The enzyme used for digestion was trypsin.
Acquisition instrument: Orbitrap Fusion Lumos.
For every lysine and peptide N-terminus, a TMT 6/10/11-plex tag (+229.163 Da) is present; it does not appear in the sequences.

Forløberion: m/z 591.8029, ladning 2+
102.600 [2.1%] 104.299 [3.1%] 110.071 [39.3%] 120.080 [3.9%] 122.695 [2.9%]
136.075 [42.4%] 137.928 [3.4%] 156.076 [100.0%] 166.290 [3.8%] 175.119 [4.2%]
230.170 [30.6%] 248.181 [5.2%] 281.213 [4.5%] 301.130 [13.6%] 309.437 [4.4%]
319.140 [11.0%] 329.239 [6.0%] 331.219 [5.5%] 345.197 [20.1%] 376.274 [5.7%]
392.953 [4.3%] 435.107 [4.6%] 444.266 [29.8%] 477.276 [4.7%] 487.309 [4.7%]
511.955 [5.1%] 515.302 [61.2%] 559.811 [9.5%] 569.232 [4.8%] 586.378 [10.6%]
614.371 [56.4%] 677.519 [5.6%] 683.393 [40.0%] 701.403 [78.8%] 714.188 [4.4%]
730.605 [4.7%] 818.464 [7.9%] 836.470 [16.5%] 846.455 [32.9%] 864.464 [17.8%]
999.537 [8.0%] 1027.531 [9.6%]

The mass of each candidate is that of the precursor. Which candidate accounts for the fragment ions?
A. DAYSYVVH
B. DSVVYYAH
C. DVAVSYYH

Select C (DVAVSYYH).

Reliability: firm, 99%
Matched peaks: 110.07 = immonium H | 136.08 = immonium Y | 156.08 = y1 | 230.17 = cleaved tag | 301.13 = y2-H2O | 319.14 = y2 | 345.20 = b1 | 444.27 = b2 | 487.31 = a3 | 515.30 = b3 | 569.23 = y4 | 586.38 = a4 | 614.37 = b4 | 683.39 = b5-H2O | 701.40 = b5 | 836.47 = a6 | 846.46 = b6-H2O | 864.46 = b6 | 999.54 = a7 | 1027.53 = b7